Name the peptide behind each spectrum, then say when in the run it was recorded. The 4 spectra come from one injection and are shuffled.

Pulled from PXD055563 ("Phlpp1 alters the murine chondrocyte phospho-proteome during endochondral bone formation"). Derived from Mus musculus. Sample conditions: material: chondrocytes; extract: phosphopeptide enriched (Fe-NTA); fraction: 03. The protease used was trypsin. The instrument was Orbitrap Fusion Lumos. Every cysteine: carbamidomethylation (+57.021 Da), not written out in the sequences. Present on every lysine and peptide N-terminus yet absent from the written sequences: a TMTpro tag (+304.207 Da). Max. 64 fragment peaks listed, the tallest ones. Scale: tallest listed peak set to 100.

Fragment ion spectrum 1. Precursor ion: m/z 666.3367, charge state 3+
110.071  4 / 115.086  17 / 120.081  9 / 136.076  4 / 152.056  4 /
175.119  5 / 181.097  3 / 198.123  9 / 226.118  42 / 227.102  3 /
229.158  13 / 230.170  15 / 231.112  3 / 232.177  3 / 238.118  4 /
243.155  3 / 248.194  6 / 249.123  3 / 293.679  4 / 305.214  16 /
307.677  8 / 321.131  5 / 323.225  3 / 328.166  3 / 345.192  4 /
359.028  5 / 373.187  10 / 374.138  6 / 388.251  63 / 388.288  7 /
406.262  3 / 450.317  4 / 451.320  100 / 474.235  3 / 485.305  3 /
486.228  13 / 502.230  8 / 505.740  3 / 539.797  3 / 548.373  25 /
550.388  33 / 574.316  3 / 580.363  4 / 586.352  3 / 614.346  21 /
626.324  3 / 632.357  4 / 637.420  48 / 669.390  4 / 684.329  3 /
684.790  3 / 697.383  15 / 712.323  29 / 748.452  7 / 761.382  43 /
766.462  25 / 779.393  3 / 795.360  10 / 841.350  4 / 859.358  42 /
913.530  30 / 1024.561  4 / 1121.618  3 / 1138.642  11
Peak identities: [(120.081, "imm(F)"), (198.123, "internal PQ-CO"), (226.118, "internal PQ"), (227.102, "internal PE"), (305.214, "whole tag"), (373.187, "internal PQF"), (374.138, "internal PEM[Oxidation]"), (451.320, "y1"), (485.305, "b2-H3PO4"), (486.228, "b1"), (502.230, "internal PQFE"), (550.388, "y2"), (614.346, "b3-H3PO4"), (637.420, "y3"), (684.329, "a3"), (712.323, "b3"), (748.452, "y4-H2O"), (761.382, "b4-H3PO4"), (766.462, "y4"), (795.360, "b4-CH4SO"), (841.350, "b4-H2O"), (859.358, "b4"), (913.530, "y5"), (1024.561, "y6-NH3"), (1121.618, "y7-NH3"), (1138.642, "y7")]
Suggested sequence: T[Phospho]PEM[Oxidation]PQFESVK
Posterior probability: 99%
Retention time: 75.6 min

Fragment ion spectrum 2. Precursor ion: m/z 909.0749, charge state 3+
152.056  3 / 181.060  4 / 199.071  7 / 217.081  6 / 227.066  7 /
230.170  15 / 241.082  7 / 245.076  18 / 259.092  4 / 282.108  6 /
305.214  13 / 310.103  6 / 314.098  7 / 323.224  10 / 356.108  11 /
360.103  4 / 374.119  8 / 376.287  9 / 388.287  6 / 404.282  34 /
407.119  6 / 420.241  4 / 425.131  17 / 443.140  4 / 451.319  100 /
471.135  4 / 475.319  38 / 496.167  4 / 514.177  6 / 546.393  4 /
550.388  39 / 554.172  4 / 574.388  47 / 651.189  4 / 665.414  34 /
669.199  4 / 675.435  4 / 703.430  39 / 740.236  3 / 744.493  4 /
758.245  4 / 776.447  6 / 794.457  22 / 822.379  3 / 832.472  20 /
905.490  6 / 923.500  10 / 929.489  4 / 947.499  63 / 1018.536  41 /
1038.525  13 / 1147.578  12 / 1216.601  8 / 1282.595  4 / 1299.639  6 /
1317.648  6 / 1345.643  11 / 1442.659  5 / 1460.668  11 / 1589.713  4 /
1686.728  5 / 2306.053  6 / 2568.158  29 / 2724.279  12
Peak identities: [(217.081, "internal ED-CO"), (227.066, "internal ED-H2O"), (241.082, "internal EE-H2O"), (245.076, "internal ED"), (259.092, "internal EE"), (305.214, "whole tag"), (356.108, "internal EED-H2O"), (360.103, "internal DED"), (374.119, "internal EED"), (376.287, "a1"), (404.282, "b1"), (451.319, "y1"), (475.319, "b2"), (546.393, "a3"), (550.388, "y2"), (574.388, "b3"), (665.414, "y3"), (675.435, "a4"), (703.430, "b4"), (776.447, "y4-H2O"), (794.457, "y4"), (832.472, "b5"), (905.490, "y5-H2O"), (923.500, "y5"), (929.489, "b6-H2O"), (947.499, "b6"), (1018.536, "b7"), (1038.525, "y6"), (1147.578, "b8"), (1216.601, "b9-H3PO4"), (1282.595, "y8"), (1345.643, "b10-H3PO4"), (1460.668, "b11-H3PO4"), (1589.713, "b12-H3PO4")]
Suggested sequence: VAVEEDAES[Phospho]EDEDEEDVK
Posterior probability: 99%
Retention time: 70.1 min

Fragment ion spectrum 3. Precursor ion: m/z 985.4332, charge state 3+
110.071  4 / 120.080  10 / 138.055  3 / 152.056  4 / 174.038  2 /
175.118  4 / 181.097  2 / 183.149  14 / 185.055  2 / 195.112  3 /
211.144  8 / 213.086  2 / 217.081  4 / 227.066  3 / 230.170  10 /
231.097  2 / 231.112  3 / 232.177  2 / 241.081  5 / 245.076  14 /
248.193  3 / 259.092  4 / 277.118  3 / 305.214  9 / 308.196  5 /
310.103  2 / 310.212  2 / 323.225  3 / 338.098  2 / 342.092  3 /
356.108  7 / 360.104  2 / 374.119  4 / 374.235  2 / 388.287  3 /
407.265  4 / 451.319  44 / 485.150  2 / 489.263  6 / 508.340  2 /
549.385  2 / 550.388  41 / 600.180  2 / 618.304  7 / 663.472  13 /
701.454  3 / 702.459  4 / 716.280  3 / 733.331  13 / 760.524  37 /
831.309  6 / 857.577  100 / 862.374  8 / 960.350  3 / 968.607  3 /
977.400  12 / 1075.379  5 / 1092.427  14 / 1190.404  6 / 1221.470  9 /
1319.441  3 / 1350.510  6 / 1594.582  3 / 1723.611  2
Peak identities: [(120.080, "imm(F)"), (183.149, "internal PI-CO"), (195.112, "internal PP"), (211.144, "internal PI"), (217.081, "internal DE-CO"), (227.066, "internal DE-H2O"), (231.097, "internal EE-CO"), (241.081, "internal EE-H2O"), (245.076, "internal DE"), (259.092, "internal EE"), (277.118, "internal EF"), (305.214, "whole tag"), (308.196, "internal PPI"), (310.212, "internal PIV"), (342.092, "internal DED-H2O"), (356.108, "internal EDE-H2O"), (360.104, "internal DED"), (374.119, "internal EDE"), (407.265, "internal PPIV"), (451.319, "y1"), (489.263, "b2-H3PO4"), (550.388, "y2"), (618.304, "b3-H3PO4"), (663.472, "y3"), (716.280, "b3"), (733.331, "b4-H3PO4"), (760.524, "y4"), (831.309, "b4"), (857.577, "y5"), (862.374, "b5-H3PO4"), (960.350, "b5"), (968.607, "y6-H2O"), (977.400, "b6-H3PO4"), (1075.379, "b6"), (1092.427, "b7-H3PO4"), (1190.404, "b7"), (1221.470, "b8-H3PO4"), (1319.441, "b8"), (1350.510, "b9-H3PO4"), (1594.582, "b11-H3PO4"), (1723.611, "b12-H3PO4")]
Suggested sequence: S[Phospho]DEDEDDEEEDEFEPPIVK
Posterior probability: 99%
Retention time: 96.2 min

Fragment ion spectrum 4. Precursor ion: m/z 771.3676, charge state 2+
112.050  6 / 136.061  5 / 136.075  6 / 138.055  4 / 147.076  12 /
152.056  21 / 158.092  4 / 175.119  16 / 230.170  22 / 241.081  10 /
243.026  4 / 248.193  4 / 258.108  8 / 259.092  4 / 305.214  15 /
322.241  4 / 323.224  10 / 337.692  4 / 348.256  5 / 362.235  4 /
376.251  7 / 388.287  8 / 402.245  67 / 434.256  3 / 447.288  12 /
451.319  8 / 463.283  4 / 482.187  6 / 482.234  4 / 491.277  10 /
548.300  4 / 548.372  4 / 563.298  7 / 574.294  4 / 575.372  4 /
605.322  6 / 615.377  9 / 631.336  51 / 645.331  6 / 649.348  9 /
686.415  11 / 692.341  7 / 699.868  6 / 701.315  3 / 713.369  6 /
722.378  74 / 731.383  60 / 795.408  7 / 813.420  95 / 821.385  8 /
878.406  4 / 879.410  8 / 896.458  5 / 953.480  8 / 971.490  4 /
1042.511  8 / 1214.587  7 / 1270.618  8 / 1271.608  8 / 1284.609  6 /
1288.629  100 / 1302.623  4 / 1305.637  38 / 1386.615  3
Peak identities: [(158.092, "y1-NH3"), (175.119, "y1"), (305.214, "whole tag"), (362.235, "b1"), (402.245, "y4"), (463.283, "a2"), (491.277, "b2"), (548.300, "b3"), (574.294, "y6"), (631.336, "b4-H3PO4"), (645.331, "y7"), (722.378, "precursor-H3PO4^2"), (795.408, "y9-H2O"), (813.420, "y9"), (896.458, "y10-H3PO4"), (953.480, "y11-H3PO4"), (1042.511, "b9-H3PO4")]
Suggested sequence: GEGT[Phospho]PAAGDGLGR
Posterior probability: 99%
Retention time: 45.3 min